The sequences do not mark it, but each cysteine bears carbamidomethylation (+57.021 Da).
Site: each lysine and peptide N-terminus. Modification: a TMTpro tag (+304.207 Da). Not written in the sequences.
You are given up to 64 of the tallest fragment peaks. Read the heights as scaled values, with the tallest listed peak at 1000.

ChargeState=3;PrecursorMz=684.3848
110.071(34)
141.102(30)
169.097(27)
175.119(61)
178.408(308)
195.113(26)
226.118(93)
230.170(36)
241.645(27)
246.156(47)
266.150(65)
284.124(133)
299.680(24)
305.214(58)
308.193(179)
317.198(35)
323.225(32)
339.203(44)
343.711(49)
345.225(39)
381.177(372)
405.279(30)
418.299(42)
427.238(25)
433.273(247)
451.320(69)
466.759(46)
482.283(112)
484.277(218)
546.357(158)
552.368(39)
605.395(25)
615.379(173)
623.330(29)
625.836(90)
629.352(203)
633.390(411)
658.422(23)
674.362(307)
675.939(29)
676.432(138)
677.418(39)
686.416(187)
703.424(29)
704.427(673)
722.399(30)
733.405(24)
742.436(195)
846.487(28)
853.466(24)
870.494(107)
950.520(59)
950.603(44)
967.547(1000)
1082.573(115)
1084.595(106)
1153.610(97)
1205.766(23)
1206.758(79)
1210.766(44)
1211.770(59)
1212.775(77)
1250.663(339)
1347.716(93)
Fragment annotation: y8 (967.547); b4 (704.427); b3 (633.390); int(PPAD) (381.177); y11 (1250.663); y12 2+ (674.362); b1 (433.273); y8 2+ (484.277); y5 (629.352); y6 (742.436); b4-H2O (686.416); b3-H2O (615.379); b2 (546.357); a4 (676.432); int(PAD) (284.124); y9 (1082.573); y4 (482.283); y7 (870.494); b8 (1084.595); y10 (1153.610); y12 (1347.716); int(PQ) (226.118); y11 2+ (625.836); int(APP) (266.150); y1 (175.119); y8-NH3 (950.520); cleaved tag (305.214); y2 (246.156); int(PQL) (339.203); y3 (345.225); imm H (110.071); a1 (405.279); int(AP-CO) (141.102); int(PQLFHV) (722.399); int(PQLFH) (623.330); y4 2+ (241.645); int(AP) (169.097); int(PP) (195.113); y7-NH3 2+ (427.238); a3 (605.395); y7-NH3 (853.466)
Candidate: QLSAPPADPQLFHVAR
Confidence in the match: very strong
Modifications: only the fixed ones | Calculated monoisotopic mass: 2050.1284 Da | Error: +2.0 ppm | Intensity explained: 82% | Bonds covered: 15 of 15 | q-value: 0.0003 | Taxon: Homo sapiens | Measured neutral mass: 2050.133 Da | Order not shown by the fragments: none

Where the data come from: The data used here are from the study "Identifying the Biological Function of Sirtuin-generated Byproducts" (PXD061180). Biological source: Homo sapiens. The peptides come from proteins digested with trypsin. For these measurements the instrument was Orbitrap Fusion Lumos and fragmentation was done by HCD.